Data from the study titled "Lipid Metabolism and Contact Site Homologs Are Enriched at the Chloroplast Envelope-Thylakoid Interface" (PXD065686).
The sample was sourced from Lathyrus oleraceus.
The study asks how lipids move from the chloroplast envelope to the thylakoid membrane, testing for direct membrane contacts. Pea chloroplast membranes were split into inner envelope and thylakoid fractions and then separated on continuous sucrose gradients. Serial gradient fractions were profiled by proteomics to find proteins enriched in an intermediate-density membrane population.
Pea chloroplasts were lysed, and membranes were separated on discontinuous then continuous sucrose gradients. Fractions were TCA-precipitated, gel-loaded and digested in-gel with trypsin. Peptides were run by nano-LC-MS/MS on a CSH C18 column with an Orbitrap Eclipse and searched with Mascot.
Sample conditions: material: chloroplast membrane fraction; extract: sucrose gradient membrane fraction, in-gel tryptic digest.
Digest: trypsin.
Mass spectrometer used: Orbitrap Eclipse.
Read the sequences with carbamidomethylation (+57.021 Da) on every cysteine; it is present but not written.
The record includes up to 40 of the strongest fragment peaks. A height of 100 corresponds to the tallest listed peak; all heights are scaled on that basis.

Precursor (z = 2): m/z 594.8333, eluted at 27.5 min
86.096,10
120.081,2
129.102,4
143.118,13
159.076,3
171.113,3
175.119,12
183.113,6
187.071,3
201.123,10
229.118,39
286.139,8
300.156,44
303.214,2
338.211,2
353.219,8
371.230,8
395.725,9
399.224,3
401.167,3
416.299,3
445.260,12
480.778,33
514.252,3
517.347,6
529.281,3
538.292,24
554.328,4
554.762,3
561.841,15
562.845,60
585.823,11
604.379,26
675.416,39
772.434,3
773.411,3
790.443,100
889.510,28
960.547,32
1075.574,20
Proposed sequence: IDAVDASTIKR
How sure: confident
Alternative assignments: none close
Modified residues: none
Formula: C50H89N15O18
Bonds covered: 10 of 10
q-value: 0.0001
Protein match: mitochondrial processing peptidase (KIW84_034697, A0A9D4Y4M4)
Observed mass: 1187.652 Da
Order not fixed by the main ion series: none
Peak identities: 86.10 -> imm L/I | 143.12 -> int(AV-CO) | 159.08 -> int(AS) | 171.11 -> int(AV) | 175.12 -> y1 | 187.07 -> int(DA) | 201.12 -> a2 | 229.12 -> b2 | 286.14 -> int(DAV) | 300.16 -> b3 | 303.21 -> y2 | 338.21 -> y6++ | 371.23 -> a4 | 395.73 -> y7++ | 399.22 -> b4 | 401.17 -> int(DAVD) | 416.30 -> y3 | 445.26 -> y8++ | 480.78 -> y9++ | 514.25 -> b5 | 517.35 -> y4 | 529.28 -> y10-H2O++ | 538.29 -> y10++ | 585.82 -> precursor-H2O++ | 604.38 -> y5 | 675.42 -> y6 | 772.43 -> y7-H2O | 773.41 -> y7-NH3 | 790.44 -> y7 | 889.51 -> y8 | 960.55 -> y9 | 1075.57 -> y10